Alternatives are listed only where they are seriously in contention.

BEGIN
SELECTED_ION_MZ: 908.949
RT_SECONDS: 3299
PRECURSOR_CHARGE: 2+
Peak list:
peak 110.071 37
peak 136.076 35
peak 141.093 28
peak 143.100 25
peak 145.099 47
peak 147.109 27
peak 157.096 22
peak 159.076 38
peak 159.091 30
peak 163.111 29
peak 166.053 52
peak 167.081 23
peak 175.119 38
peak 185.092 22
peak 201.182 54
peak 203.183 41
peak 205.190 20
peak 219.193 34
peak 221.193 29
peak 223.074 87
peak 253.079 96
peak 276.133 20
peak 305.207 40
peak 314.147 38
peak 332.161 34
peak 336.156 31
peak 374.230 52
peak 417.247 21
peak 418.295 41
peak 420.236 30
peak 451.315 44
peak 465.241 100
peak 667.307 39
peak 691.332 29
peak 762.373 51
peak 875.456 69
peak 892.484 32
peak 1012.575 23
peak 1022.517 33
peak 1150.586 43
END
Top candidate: [iTRAQ8plex]-C[Carbamidomethyl]PEALFQPSFLGM[Oxidation]
Estimated probability: 99%
Formula: C75[13C]7H125N18[15N]O23S2
Intensity explained: 41%
Stretches of unproven order: P2-E3, P8-F10
Fragment annotation:
159.076,y2-CH4SO
166.053,y1
223.074,y2
314.147,int PSF-H2O
332.161,int PSF
336.156,y3
465.241,b1
667.307,y6
691.332,b3
762.373,b4
875.456,b5
1022.517,b6
1150.586,b7

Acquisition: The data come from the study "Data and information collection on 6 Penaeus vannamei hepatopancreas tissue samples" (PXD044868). Species: Penaeus vannamei. The sample: material: hepatopancreas; treatment: white spot syndrome virus infection; time: 12 h post infection. The protease used was trypsin. The peptides were measured on Q Exactive HF.